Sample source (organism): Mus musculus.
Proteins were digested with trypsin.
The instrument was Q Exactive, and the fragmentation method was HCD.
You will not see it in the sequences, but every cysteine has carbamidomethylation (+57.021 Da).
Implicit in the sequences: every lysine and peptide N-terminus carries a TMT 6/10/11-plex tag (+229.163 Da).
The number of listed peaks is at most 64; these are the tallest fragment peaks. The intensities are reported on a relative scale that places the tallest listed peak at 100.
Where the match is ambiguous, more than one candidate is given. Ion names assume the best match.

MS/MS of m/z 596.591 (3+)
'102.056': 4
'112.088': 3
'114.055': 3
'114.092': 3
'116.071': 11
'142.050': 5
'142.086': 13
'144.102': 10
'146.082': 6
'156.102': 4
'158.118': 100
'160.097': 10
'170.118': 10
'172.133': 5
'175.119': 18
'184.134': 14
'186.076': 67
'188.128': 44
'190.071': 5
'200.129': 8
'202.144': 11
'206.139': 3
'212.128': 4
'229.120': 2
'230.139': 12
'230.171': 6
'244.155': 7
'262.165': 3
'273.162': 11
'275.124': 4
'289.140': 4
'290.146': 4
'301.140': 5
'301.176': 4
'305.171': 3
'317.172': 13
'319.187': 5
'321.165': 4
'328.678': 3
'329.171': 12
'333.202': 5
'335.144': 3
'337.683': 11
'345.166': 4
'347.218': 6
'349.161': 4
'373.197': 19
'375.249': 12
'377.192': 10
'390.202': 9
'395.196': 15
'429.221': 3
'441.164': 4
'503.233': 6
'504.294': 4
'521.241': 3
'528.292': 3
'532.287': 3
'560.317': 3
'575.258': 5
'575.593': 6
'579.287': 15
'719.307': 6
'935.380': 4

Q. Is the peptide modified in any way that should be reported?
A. Yes. Mods: oxidation on M3.

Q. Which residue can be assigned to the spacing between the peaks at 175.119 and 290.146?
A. The separation is 115.027, consistent with aspartate (D) at residue mass 115.027.

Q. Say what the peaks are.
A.
* 175.119 = y1
* 290.146 = y2
* 273.162 = y4++
* 337.683 = y5++
* 395.196 = y6++
* 503.233 = y8++
* 390.202 = b1
* 521.241 = b2
* 429.221 = y3-NH3
* 528.292 = y4-NH3
* 328.678 = y5-H2O++
* 329.171 = y5-NH3++
* 719.307 = b4-CH4SO
* 935.380 = b6-CH4SO
* 575.258 = prec-CH4SO+++
* 102.056 = immonium E
* 112.088 = immonium R-NH3
* 230.171 = intact tag
* 575.593 = prec-CH4SO+++ M+1

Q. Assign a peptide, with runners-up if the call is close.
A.
1. CMM[+15.9949]DTDDEVRDR | 95%